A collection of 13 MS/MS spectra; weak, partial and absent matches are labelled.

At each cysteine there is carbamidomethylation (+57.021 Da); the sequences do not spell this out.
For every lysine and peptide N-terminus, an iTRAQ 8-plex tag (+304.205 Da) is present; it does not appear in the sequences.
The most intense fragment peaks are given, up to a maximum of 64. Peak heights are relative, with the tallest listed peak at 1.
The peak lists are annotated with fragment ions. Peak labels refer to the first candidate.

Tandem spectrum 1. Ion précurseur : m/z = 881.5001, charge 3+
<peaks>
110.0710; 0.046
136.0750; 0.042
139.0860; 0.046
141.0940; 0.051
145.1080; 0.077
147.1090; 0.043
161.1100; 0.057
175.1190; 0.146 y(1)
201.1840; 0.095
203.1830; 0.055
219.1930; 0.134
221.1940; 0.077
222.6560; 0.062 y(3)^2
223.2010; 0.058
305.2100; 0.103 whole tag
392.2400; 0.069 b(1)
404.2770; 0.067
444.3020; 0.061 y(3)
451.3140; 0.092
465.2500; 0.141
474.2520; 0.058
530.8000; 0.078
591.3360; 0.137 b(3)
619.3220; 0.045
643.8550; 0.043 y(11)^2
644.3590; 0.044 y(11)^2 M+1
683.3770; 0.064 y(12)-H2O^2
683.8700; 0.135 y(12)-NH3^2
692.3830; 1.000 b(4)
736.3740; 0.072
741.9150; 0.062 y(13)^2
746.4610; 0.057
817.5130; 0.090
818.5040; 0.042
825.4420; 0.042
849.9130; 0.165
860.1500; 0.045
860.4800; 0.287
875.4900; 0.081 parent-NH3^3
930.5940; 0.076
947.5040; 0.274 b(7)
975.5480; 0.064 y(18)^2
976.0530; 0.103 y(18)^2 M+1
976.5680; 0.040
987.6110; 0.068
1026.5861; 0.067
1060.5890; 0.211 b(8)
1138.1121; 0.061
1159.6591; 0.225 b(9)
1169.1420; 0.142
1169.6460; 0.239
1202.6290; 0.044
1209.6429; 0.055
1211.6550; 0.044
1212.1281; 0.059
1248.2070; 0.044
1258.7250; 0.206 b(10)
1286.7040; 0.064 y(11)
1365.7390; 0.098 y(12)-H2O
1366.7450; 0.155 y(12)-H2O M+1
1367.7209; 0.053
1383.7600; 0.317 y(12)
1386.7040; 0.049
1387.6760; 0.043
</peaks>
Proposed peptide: SAQTPTGIVVPPISTSIEDLRR picked at isotope +1
Confidence in the match: good, 90%
Chemical formula: C108[13C]7H197N32[15N]O37
Calculated monoisotopic mass: 2640.4753 Da
Stretches of unproven order: A2-Q3, P5-G7, P12-D19, L20-R21

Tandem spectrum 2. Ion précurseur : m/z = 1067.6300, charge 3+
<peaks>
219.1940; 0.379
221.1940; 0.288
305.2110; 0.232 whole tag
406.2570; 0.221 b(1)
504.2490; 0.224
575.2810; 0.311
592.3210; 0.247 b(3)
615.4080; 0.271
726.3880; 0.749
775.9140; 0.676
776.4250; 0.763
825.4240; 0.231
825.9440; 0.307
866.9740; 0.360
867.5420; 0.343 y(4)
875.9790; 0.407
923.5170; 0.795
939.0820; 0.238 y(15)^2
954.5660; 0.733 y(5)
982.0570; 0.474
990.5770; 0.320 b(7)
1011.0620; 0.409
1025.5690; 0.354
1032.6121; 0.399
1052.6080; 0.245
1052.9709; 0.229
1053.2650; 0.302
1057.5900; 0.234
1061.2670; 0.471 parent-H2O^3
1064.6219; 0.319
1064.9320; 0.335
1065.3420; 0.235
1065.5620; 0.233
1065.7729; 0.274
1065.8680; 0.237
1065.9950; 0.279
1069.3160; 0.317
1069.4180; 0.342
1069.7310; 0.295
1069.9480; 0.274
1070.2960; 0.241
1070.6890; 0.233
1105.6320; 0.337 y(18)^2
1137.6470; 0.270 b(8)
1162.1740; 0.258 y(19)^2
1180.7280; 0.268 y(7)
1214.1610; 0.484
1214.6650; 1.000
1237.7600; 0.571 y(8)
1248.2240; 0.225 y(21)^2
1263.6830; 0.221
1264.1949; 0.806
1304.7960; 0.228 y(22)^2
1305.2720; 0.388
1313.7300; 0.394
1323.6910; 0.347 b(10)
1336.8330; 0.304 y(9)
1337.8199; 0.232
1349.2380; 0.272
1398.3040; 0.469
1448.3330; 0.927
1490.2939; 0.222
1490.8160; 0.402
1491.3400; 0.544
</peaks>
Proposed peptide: TGELATLFADAGVVTLVGLISPYRK picked at isotope +1
Confidence in the match: firm, 99%
Chemical formula: C133[13C]14H243N35[15N]2O41
Calculated monoisotopic mass: 3198.8478 Da
Stretches of unproven order: G2-E3, A5-T6, A9-D10, A11-L16, P22-K25

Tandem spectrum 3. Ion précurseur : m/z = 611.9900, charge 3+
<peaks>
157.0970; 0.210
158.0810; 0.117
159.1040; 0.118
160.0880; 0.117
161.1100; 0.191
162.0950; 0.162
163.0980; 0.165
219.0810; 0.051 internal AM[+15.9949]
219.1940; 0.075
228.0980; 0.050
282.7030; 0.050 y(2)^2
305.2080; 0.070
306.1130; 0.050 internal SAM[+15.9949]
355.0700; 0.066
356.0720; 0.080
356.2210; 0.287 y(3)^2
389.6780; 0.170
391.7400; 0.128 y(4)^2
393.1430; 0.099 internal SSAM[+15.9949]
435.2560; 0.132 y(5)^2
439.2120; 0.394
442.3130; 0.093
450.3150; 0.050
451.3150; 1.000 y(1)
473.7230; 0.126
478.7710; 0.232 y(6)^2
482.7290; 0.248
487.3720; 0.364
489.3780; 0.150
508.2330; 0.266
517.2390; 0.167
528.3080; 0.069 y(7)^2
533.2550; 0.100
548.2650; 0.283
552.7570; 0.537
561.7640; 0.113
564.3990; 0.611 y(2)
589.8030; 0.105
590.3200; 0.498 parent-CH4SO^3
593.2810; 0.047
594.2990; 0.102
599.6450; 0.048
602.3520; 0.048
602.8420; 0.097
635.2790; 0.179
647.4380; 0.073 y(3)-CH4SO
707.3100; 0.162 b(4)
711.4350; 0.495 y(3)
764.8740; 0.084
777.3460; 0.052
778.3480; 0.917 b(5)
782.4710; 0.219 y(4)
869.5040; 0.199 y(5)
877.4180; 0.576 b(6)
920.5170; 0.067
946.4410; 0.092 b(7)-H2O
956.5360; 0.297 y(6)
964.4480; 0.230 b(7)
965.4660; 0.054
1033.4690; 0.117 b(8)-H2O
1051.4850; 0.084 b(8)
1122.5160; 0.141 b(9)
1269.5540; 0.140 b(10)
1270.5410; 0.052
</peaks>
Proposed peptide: DDDGAVSSAM[+15.9949]IK picked at isotope +1
Confidence in the match: firm, 99%
Chemical formula: C62[13C]14H129N19[15N]2O28S
Calculated monoisotopic mass: 1831.9447 Da
Stretches of unproven order: D1-G4

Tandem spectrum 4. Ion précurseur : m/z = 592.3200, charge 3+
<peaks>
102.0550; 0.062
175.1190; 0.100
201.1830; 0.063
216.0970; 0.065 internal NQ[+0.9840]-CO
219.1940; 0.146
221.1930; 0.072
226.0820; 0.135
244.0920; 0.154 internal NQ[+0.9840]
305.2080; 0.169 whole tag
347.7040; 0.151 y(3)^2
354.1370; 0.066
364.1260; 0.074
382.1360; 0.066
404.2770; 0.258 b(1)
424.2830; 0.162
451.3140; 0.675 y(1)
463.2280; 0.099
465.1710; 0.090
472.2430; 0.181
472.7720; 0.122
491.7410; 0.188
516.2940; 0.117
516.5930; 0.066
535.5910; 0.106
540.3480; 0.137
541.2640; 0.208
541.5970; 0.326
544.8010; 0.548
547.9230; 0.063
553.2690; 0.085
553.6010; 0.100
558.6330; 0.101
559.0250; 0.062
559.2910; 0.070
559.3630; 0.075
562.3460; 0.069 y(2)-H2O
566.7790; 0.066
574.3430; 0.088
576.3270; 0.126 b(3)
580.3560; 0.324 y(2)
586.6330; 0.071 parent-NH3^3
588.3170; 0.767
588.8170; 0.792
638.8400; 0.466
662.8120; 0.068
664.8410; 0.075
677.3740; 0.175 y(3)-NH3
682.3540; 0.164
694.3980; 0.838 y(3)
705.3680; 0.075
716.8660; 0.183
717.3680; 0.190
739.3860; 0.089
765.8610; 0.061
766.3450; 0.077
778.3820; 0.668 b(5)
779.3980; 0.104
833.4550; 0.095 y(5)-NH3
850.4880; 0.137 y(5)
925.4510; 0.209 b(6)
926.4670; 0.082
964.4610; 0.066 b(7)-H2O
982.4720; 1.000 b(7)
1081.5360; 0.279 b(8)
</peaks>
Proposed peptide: VGDSDFGVNQ[+0.9840]K
Confidence in the match: firm, 99%
Chemical formula: C63[13C]14H123N19[15N]2O26
Calculated monoisotopic mass: 1773.9359 Da
Stretches of unproven order: G2-D3, S4-D5

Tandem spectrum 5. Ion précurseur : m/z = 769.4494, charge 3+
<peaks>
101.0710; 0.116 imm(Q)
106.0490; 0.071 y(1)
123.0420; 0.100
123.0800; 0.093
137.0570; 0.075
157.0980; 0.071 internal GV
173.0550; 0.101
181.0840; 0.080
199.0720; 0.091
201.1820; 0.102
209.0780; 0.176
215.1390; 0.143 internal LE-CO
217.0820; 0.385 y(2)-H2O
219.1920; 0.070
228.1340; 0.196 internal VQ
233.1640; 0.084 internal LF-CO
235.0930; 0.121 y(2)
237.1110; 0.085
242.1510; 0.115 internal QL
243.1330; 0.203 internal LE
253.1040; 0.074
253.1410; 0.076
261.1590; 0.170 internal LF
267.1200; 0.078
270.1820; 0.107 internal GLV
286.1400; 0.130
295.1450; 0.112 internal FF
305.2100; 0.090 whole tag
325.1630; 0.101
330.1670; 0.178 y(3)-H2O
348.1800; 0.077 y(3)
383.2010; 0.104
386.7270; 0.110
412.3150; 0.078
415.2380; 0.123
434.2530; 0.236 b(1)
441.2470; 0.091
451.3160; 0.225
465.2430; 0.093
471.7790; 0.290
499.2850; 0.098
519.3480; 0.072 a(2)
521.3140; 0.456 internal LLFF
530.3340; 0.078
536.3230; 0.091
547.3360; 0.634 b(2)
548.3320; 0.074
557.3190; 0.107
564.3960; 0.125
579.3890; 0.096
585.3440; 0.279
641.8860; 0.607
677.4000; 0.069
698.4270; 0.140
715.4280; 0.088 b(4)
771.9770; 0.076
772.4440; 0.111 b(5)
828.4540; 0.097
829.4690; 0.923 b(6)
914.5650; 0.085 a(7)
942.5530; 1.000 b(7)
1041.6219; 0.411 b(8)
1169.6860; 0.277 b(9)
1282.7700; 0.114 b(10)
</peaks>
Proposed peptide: EIPAGGLVQLLFFIGVLES
Confidence in the match: firm, 99%
Chemical formula: C103[13C]7H176N23[15N]O29
Calculated monoisotopic mass: 2305.3240 Da
Termini: one end was not made by the enzyme
Stretches of unproven order: P3-A4, L11-V16

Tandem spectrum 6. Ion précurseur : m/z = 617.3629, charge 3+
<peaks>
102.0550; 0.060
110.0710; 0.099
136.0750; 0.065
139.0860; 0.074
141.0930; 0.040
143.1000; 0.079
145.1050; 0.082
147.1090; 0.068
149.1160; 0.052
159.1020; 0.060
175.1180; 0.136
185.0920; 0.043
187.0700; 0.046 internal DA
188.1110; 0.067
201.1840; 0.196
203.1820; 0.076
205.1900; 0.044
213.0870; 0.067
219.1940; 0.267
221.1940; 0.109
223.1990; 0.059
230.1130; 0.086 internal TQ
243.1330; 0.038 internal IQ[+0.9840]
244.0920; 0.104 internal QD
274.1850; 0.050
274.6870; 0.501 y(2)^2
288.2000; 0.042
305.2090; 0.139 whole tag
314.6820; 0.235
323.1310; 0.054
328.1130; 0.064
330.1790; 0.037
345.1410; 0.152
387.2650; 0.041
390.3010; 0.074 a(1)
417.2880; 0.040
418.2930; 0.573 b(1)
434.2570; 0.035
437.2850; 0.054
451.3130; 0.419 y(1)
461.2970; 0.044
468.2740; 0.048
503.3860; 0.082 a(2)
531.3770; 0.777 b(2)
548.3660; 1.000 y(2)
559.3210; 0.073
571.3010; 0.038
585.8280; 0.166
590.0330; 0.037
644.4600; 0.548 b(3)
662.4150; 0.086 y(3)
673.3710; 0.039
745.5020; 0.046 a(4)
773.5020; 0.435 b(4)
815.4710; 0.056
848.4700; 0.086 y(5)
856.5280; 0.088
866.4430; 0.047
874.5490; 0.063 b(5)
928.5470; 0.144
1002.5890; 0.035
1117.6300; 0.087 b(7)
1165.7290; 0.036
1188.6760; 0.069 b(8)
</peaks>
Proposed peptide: LLIQ[+0.9840]TQDANPK
Confidence in the match: firm, 99%
Chemical formula: C68[13C]14H140N20[15N]2O25
Calculated monoisotopic mass: 1849.0770 Da
Stretches of unproven order: none

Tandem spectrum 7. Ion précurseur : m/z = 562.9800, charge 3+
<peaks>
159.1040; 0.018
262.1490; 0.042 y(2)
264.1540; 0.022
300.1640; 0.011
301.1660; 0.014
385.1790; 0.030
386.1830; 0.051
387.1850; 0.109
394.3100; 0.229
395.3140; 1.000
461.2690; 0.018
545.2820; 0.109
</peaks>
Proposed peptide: LGPWALTFSFSR picked at isotope +1
Confidence in the match: tentative, 55%
Also possible: anything else [tentative, 45%]

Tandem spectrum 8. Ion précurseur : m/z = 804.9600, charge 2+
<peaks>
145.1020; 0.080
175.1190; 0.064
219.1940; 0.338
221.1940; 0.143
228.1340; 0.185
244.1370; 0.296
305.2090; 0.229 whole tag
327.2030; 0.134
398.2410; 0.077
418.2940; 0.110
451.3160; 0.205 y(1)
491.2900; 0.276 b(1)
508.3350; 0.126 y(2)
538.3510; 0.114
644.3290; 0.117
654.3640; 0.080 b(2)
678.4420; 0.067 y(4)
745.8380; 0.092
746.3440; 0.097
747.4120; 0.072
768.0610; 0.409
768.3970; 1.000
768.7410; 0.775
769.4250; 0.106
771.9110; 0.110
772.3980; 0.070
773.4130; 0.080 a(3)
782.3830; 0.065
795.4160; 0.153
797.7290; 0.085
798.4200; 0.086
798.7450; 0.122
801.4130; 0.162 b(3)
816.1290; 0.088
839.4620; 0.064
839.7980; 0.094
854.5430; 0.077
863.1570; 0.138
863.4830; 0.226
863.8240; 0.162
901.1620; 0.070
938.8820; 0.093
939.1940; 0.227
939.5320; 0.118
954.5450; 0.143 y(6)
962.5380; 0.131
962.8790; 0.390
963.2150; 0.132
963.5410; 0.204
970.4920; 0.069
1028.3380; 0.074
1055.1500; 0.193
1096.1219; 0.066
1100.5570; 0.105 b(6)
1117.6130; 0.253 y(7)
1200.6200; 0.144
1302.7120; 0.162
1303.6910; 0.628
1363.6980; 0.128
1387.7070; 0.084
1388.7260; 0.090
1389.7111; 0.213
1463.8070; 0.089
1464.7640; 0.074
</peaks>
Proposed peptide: WYFEAVGK picked at isotope +1
Confidence in the match: fair, 75%
Also possible: anything else [speculative, 25%]

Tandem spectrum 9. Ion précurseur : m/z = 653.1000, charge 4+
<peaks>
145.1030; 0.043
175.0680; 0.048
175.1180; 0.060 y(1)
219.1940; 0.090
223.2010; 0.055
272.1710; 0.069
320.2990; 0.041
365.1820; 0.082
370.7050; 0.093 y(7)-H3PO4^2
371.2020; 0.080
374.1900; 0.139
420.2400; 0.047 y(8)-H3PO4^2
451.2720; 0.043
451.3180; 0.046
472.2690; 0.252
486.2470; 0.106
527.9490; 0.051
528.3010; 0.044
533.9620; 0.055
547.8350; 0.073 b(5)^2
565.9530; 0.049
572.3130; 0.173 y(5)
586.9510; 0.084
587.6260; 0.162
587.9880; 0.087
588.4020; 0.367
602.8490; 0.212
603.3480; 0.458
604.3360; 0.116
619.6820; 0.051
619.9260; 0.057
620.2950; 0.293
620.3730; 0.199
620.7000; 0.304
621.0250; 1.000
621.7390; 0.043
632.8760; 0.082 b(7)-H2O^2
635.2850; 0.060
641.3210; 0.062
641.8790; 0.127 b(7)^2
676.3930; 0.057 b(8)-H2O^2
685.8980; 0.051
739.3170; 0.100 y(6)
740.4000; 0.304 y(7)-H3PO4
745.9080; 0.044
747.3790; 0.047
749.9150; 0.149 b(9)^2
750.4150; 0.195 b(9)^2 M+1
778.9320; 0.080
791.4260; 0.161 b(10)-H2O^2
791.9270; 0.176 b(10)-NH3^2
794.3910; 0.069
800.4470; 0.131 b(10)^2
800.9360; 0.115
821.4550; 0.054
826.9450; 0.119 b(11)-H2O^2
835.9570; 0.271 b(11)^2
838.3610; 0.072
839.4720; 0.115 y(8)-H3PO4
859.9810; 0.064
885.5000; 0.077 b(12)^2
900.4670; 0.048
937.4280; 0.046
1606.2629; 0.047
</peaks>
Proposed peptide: KGSVNSTSETAVVS[+79.9663]PNVSR picked at isotope +2
Confidence in the match: good, 95%
Chemical formula: C92[13C]14H184N31[15N]2O40P
Calculated monoisotopic mass: 2606.3526 Da
Stretches of unproven order: K1-N5, S6-T7, S8-E9, P15-S18

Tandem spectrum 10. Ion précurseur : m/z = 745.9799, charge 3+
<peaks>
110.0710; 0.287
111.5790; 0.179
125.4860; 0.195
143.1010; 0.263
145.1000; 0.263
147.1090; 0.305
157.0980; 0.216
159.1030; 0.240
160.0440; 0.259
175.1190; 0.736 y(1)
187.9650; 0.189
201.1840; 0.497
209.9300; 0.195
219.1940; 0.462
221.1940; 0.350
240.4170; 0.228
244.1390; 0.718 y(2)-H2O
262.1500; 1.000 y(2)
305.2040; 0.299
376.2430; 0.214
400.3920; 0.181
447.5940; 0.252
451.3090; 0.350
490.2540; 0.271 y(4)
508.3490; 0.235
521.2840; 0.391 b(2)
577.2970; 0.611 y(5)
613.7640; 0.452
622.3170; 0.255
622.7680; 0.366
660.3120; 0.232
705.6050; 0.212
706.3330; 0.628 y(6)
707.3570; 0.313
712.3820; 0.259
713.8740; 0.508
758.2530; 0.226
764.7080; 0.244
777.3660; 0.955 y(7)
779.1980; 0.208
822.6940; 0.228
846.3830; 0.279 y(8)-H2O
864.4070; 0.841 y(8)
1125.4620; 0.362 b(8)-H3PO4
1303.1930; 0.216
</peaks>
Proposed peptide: TDT[+79.9663]M[+15.9949]DDGSFSAESLDSR picked at isotope +2
Confidence in the match: tentative, 55%
Also possible: TDTM[+15.9949]DDGS[+79.9663]FSAESLDSR picked at isotope +2 [speculative, 35%]

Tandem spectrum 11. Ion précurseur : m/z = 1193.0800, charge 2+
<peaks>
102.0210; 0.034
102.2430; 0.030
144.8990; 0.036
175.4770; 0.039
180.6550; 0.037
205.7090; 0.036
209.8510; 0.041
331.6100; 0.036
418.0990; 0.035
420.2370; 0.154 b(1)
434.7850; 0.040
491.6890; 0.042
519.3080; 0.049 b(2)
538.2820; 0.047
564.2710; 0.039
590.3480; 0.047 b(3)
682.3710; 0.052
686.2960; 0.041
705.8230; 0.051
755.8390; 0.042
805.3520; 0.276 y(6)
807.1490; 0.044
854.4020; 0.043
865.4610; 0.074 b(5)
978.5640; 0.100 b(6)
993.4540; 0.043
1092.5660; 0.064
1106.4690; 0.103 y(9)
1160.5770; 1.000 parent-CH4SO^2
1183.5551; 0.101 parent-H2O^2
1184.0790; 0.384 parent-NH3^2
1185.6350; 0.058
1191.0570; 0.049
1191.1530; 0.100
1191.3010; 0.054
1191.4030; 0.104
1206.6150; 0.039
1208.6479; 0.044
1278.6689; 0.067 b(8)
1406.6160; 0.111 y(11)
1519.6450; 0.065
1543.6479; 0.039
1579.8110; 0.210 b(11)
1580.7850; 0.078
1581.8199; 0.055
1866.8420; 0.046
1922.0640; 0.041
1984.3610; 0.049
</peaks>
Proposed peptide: DVAQFLNWTAEPEM[+15.9949]EQR picked at isotope +1
Confidence in the match: fair, 75%
Also possible: anything else [speculative, 25%]

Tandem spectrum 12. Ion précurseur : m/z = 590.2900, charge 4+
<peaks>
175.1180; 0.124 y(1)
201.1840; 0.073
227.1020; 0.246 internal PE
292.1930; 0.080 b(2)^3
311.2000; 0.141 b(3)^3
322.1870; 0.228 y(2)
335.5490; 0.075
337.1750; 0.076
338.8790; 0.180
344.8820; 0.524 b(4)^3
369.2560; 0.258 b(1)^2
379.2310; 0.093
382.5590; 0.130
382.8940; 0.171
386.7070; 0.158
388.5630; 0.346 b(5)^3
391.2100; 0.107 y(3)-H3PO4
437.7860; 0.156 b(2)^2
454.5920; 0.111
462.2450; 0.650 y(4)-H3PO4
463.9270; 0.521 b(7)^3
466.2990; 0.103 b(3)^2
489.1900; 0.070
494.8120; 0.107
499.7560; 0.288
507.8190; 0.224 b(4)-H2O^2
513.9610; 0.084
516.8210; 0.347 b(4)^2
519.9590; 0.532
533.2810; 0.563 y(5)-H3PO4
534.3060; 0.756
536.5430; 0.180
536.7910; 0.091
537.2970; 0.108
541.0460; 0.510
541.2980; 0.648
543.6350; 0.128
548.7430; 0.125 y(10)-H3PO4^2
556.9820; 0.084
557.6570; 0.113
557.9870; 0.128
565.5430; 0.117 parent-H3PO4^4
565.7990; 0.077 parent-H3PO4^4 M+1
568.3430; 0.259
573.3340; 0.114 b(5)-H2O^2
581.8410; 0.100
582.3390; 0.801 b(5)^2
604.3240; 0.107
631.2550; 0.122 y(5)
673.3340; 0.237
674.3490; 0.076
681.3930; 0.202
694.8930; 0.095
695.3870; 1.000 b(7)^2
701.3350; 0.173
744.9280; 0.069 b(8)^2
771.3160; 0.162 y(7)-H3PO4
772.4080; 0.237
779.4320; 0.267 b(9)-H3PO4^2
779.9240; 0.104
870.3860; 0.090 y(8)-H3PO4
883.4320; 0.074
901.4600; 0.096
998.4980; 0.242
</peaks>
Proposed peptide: KHGTMPEVS[+79.9663]AAAS[+79.9663]FR picked at isotope +1
Confidence in the match: firm, 99%
Chemical formula: C82[13C]14H159N27[15N]2O33P2S
Calculated monoisotopic mass: 2356.1261 Da
Stretches of unproven order: P6-E7, S9-A10, A11-S13

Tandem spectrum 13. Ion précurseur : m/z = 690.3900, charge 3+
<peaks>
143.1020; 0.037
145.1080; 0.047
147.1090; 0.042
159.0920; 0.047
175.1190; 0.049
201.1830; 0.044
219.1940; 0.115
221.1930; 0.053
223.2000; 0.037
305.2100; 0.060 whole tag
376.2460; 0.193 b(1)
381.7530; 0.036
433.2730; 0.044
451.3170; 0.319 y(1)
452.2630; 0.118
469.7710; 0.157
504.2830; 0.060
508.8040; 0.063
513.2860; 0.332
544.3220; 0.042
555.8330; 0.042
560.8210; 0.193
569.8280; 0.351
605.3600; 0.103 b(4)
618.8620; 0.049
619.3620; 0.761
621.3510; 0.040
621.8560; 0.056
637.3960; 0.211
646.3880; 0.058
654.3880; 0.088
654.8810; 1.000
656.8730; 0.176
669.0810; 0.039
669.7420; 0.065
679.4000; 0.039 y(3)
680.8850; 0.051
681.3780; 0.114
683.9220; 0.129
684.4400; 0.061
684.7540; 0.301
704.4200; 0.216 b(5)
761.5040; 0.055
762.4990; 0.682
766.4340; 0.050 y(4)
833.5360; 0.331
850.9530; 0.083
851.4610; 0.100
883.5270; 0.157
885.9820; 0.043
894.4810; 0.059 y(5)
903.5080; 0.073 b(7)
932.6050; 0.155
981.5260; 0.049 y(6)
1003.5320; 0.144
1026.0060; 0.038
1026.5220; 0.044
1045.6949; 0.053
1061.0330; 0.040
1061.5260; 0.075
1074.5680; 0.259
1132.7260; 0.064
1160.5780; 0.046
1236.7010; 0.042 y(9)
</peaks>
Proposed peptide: AASAVQALASQSNNK picked at isotope +1
Confidence in the match: good, 90%
Chemical formula: C73[13C]14H150N26[15N]2O29
Calculated monoisotopic mass: 2067.1534 Da
Stretches of unproven order: A2-A4, L8-A9

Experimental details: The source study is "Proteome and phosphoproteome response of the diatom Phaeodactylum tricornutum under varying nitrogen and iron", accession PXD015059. The analysed material came from Phaeodactylum tricornutum. Digestion enzyme: trypsin. Measured on LTQ Orbitrap Velos.